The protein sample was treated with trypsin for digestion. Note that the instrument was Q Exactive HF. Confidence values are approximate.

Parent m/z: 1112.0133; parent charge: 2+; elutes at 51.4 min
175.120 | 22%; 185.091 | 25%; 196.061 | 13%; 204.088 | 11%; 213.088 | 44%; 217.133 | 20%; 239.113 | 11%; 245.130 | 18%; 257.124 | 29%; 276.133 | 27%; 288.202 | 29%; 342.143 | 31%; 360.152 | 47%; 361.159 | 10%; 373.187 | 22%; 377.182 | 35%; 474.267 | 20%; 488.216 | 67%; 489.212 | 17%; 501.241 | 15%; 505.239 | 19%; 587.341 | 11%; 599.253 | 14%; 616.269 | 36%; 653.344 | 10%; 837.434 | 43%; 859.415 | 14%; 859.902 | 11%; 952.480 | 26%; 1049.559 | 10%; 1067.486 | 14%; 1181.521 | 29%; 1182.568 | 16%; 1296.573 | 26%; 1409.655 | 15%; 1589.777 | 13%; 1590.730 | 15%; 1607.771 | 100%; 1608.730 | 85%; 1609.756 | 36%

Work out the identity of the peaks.
y1 at 175.12; a2 at 185.09; b2 at 213.09; int PF-CO at 217.13; int PF at 245.13; int QQ at 257.12; int FQ at 276.13; y2 at 288.20; b3-H2O at 342.14; b3 at 360.15; int PFQ at 373.19; y4 at 474.27; b4 at 488.22; y5 at 587.34; b5-NH3 at 599.25; b5 at 616.27; y7 at 837.43; y15-H2O++ at 859.42; y15-NH3++ at 859.90; y8 at 952.48; y9 at 1067.49; y10 at 1181.52; y11 at 1296.57; y12 at 1409.66; y14-NH3 at 1590.73; y14 at 1607.77

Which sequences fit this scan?
DPFQQPTLDNDDSYLGELR
Certainty: very high

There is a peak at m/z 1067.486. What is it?
m/z 1067.486 corresponds to y9, i.e. the last 9 residues (DDSYLGELR), charge 1+.

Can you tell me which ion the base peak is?
The ion y14 gives the peak at m/z 1607.771; it corresponds to the last 14 residues (PTLDNDDSYLGELR), charge 1+.